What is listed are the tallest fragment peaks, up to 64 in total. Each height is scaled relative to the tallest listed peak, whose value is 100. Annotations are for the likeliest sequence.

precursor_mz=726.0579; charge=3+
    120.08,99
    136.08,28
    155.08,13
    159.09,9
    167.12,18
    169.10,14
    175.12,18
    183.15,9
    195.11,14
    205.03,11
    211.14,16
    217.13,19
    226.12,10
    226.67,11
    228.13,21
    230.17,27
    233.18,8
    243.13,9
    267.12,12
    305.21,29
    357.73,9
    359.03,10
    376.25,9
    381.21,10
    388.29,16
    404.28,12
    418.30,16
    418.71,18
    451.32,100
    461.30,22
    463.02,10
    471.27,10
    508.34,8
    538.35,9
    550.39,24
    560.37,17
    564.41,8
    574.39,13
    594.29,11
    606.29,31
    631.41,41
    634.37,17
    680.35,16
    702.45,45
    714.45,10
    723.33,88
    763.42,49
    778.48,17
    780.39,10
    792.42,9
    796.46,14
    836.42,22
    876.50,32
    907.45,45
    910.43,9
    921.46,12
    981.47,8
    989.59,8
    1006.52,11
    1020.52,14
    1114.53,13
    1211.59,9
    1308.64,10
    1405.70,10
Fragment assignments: 451.32 [y1+]; 550.39 [y2+]; 796.46 [y4+]; 594.29 [b3+]; 723.33 [b4+]; 836.42 [b5+]; 907.45 [b6+]; 1006.52 [b7+]; 120.08 [Imm-F]; 305.21 [intact tag]
Assignment: (tmtpro)-CGEEIAVQFVDMVK(tmtpro)
Probability correct: 0.99
Modifications: a TMTpro tag on the N-terminus and a TMTpro tag on K14 | Theoretical neutral mass: 2175.1565 Da | Intensity explained: 35% | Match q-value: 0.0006 | Protein: D-3-phosphoglycerate dehydrogenase (PHGDH, O43175) | Protein's organism: Homo sapiens | Neutral mass: 2175.152 Da | Residues whose order the peaks leave open: C1-E3, Q8-V10, D11-M12

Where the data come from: The sample was taken from Homo sapiens. Experimental condition: strain: LNCaP; material: nuclear lysate. Protease for the digest: trypsin. These are HCD spectra acquired on Orbitrap Exploris 480.